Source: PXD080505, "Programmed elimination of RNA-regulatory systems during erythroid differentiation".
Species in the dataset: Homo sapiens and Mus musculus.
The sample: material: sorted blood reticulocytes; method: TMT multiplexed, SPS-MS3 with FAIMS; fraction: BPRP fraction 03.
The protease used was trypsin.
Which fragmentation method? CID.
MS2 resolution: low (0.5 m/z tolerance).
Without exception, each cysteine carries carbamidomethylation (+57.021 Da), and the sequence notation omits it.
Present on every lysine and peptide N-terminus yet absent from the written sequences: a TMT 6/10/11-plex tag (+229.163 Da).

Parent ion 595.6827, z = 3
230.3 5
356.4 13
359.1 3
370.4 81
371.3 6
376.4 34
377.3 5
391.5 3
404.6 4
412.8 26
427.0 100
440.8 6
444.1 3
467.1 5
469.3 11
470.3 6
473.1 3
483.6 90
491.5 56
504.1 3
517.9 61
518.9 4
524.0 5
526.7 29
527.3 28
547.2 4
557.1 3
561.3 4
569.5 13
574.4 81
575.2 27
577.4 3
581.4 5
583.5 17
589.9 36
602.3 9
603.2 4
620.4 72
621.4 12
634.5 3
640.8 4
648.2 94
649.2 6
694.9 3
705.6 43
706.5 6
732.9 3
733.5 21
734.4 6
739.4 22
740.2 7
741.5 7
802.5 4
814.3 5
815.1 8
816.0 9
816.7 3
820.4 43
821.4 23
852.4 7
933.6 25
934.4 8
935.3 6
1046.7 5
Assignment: QMLHILSLEDK
Estimated probability: 0.99
Theoretical neutral mass: 1784.0272 Da
Mass error: -0.5 ppm
Intensity explained: 79%
Cleavages seen: 8 of 10
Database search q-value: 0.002
Protein match: Phospholipid-transporting ATPase ABCA3 (Abca3, Q8R420)
Protein positions: 647-657
Species: Mus musculus
Measured neutral mass: 1784.026 Da
Order not shown by the fragments: Q1-L3
Matched peaks: 370.4 b4 2+, 376.4 y1, 377.3 y1 isotope, 427.0 b5 2+, 483.6 b6 2+, 491.5 y2, 517.9 b7-H2O 2+, 524.0 y7 2+, 526.7 b7 2+, 574.4 a3, 583.5 b8 2+ or y8-H2O 2+, 589.9 precursor-H2O 3+, 602.3 b3, 603.2 b3 isotope, 620.4 y3, 621.4 y3 isotope, 648.2 b9 2+, 705.6 b10 2+, 733.5 y4, 734.4 y4 isotope, 739.4 b4, 740.2 b4 isotope, 820.4 y5, 821.4 y5 isotope, 852.4 b5, 933.6 y6, 1046.7 y7